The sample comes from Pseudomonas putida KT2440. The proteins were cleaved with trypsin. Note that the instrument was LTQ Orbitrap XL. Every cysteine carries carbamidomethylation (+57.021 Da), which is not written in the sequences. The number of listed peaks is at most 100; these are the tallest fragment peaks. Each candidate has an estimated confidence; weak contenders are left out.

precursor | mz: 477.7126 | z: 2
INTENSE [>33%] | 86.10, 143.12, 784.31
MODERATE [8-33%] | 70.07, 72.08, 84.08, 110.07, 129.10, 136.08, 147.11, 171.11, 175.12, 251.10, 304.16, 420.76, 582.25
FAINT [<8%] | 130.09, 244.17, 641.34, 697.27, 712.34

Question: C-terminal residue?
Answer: Residue: arginine (R).

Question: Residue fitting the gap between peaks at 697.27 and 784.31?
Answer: The residue mass of serine (S) is 87.03, which matches the gap of 87.04.

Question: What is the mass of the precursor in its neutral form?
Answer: The calculation (m/z − 1.00728) × 2 returns 953.411 Da.

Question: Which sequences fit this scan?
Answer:
1) GLSDYDER, firm, 99%

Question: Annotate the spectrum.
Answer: 86.10: imm L/I; 136.08: imm Y; 143.12: a2; 171.11: b2; 175.12: y1; 304.16: y2; 582.25: y4; 697.27: y5; 784.31: y6

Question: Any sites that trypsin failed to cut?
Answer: No site was missed.